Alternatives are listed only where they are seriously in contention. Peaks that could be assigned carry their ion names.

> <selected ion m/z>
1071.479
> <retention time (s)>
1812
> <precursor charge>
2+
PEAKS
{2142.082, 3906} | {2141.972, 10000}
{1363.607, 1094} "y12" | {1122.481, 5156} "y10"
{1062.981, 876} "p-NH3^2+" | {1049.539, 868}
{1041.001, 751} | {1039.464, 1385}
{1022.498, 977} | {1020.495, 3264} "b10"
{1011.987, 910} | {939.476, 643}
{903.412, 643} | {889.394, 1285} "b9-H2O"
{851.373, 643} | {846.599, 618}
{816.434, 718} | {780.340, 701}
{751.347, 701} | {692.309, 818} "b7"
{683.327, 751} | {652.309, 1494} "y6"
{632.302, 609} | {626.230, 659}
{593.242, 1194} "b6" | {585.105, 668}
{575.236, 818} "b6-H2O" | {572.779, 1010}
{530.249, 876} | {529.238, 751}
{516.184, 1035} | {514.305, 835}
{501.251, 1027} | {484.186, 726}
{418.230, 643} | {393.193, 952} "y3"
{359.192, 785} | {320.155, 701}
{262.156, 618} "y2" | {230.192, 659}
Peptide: GM[Oxidation]ALGM[Oxidation]VSQLPEEDATSMSR, 90%
Explained intensity: 33%
Cleavages seen: 7 of 19
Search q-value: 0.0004
Source protein: AAA+ ATPase domain-containing protein (CHLRE_13g568400v5, A0A2K3CZG9)
Precursor neutral mass: 2140.943 Da
Residues the ladder does not order: G1-M6, Q9-L10, P11-D14, A15-S17, S19-R20

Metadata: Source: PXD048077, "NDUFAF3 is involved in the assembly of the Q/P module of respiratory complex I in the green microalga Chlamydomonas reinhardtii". The origin of the sample is Chlamydomonas reinhardtii. Conditions of this sample: material: purified mitochondria; extract: immunoprecipitation eluate. Protein digestion was performed with trypsin. What were the spectra measured on? Q Exactive.